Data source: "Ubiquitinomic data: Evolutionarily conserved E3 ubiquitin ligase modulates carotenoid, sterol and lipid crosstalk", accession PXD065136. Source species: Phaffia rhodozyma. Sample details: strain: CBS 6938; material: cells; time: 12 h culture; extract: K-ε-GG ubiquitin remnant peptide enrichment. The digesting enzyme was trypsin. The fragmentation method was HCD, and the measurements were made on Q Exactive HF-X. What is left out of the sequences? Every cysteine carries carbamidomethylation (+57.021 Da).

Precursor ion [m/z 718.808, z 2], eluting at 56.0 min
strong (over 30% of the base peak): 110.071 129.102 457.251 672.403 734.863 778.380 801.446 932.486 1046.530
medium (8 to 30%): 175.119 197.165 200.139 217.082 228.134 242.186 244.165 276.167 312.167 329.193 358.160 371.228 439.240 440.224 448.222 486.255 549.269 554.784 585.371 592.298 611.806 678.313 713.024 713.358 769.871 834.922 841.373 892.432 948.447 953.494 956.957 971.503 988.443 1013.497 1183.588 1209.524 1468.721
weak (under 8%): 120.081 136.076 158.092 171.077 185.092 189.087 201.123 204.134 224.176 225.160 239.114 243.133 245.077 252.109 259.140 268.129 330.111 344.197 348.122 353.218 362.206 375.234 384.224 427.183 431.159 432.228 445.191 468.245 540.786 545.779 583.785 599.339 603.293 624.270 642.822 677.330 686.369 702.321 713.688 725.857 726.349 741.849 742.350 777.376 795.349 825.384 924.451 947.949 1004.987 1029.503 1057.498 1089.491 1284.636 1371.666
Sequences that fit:
#1 TDMTFYETPM[Oxidation]GK, 0.90
Mods: oxidation on M10
Formula: C62H93N13O22S2
Calculated mass: 1435.6000 Da
Share of listed intensity explained: 18%
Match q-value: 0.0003
Neutral mass: 1435.601 Da
Residues the ladder does not order: T1-D2, P9-M10, G11-K12
Annotated peaks: immonium F 120.08 | y1-H2O 129.10 | immonium Y 136.08 | a2 189.09 | y2 204.13 | b2 217.08 | b3-H2O 330.11 | b3 348.12 | y4-CH4SO 384.22 | b4-H2O 431.16 | y4 448.22 | y5 549.27 | y6 678.31 | y7-CH4SO 777.38 | y7 841.37 | y8-CH4SO 924.45 | y8 988.44 | y9 1089.49
Probably co-isolated: KLEDISPSTHNMESPIVTR, charge 3, m/z 718.70; its peaks: y1 175.12 | b2 242.19 | y2 276.17 | b3 371.23 | y3 375.23 | b4 486.26 | y5 585.37 | b5 599.34 | y6 672.40 | b6 686.37 | y7 801.45 | y8 932.49 | b9 971.50 | y9 1046.53 | y10 1183.59 | y11 1284.64 | y12 1371.67 | y13 1468.72